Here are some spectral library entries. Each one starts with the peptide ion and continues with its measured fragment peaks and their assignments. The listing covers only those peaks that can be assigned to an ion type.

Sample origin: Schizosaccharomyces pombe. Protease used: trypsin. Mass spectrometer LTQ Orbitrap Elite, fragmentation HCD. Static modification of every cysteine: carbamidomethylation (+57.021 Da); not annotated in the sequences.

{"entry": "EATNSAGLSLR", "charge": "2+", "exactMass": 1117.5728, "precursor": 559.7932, "peak_list": [[918.4984, 0.41, "y9"], [901.4763, 0.05, "y9-NH3"], [900.4865, 0.03, "y9-H2O"], [817.4506, 0.49, "y8"], [800.4249, 0.09, "y8-NH3"], [703.4084, 0.74, "y7"], [685.3999, 0.07, "y7-H2O"], [616.3771, 0.65, "y6"], [613.2527, 0.06, "b7-H2O"], [556.2362, 0.03, "b6-H2O"], [550.7898, 0.15, "precursor-H2O++"], [545.3397, 1.00, "y5"], [503.2102, 0.05, "b5"], [495.2737, 0.02, "y10++"], [488.3175, 0.14, "y4"], [486.7541, 0.03, "y10-NH3++"], [486.2685, 0.03, "y10-H2O++"], [485.1967, 0.15, "b5-H2O"], [459.7533, 0.13, "y9++"], [451.2394, 0.13, "y9-NH3++"], [450.7483, 0.19, "y9-H2O++"], [416.1747, 0.03, "b4"], [409.2302, 0.02, "y8++"], [400.7148, 0.03, "y8-NH3++"], [400.2242, 0.05, "y8-H2O++"], [399.1503, 0.02, "b4-NH3"], [398.1660, 0.08, "b4-H2O"], [375.2342, 0.35, "y3"], [374.1633, 0.01, "internal ATNS"], [343.2021, 0.04, "y7-H2O++"], [303.1316, 0.06, "internal TNS"], [302.1339, 0.08, "b3"], [288.2005, 0.07, "y2"], [285.1183, 0.03, "internal TNS-H2O"], [284.1237, 0.14, "b3-H2O"], [216.0973, 0.15, "internal TN"], [202.0828, 0.05, "internal NS"], [201.0868, 0.24, "b2"], [198.0866, 0.03, "internal TN-H2O"], [183.0766, 0.11, "b2-H2O"], [175.1186, 0.09, "y1"], [174.0854, 0.03, "internal NS-CO"], [173.0917, 0.22, "a2"]]}
Match confidence: secure